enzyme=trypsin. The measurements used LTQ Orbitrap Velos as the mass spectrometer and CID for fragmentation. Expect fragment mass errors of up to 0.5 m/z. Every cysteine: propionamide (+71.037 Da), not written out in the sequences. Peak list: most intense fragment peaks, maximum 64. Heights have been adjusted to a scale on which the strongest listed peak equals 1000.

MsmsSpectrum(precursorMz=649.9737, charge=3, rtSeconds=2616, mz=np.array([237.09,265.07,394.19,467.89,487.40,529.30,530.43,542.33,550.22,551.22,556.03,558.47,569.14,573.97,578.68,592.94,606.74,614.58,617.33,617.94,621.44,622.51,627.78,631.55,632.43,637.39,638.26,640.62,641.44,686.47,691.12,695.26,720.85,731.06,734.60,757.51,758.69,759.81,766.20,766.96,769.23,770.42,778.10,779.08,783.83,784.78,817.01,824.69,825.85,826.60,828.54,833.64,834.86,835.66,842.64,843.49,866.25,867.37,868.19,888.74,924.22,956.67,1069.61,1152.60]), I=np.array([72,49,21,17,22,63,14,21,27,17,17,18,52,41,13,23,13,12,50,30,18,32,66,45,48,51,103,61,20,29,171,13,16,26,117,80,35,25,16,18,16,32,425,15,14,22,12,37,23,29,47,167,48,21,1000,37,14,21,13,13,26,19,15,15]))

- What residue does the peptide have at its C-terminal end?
  It is arginine (R).

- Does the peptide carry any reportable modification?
  No, none to report.

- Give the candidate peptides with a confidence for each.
  TYESSFSPDFEQNKLR
ID confidence: 99%

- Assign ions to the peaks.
  573.97 (y9++), 617.33 (y10++), 691.12 (y11++), 734.60 (y12++), 778.10 (y13++), 842.64 (y14++), 924.22 (y15++), 265.07 (b2), 394.19 (b3), 770.42 (y6-NH3), 833.64 (y14-H2O++), 550.22 (b5-H2O), 237.09 (a2)